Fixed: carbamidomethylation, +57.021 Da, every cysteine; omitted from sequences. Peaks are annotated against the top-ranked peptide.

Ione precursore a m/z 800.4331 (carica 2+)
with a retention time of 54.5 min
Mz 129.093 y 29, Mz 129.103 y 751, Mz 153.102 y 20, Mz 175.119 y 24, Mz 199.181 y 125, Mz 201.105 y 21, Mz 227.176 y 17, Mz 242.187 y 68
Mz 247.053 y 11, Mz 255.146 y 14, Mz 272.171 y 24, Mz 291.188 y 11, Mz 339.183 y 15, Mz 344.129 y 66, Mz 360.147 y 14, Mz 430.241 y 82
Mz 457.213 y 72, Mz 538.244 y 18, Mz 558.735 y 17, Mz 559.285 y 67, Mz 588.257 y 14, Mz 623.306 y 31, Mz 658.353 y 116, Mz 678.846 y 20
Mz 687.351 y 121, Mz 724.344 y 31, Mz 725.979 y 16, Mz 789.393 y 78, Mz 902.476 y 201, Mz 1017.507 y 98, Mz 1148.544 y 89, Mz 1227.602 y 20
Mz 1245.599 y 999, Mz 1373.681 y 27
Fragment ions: 175.119 [y(1) +R], 272.171 [y(2) +P], 430.241 [y(4) +AS], 559.285 [y(5) +E], 658.353 [y(6) +V], 789.393 [y(7) +M], 902.476 [y(8) +L], 1017.507 [y(9) +D], 1148.544 [y(10) +M], 1245.599 [y(11) +P], 623.306 [y(11)^2], 1373.681 [y(12) +K], 687.351 [y(12)^2], 227.176 [b(2) +IL], 255.146 [y(2)-17], 199.181 [a(2)], 242.187 [int(LK)], 344.129 [int(PMD)], 457.213 [int(PMDL)], 588.257 [int(PMDLM)]
Proposed sequence: ILKPMDLMVEASPR (prob. 99%)
Formula: C70H122N18O20S2; Calculated monoisotopic mass: 1598.8524 Da; Precursor mass error: -0.5 ppm; Bonds covered: 11 of 13; Species: Homo sapiens; Neutral mass: 1598.852 Da; Order not shown by the fragments: A11-S12

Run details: The sample material stems from Homo sapiens. The fragmentation method was HCD.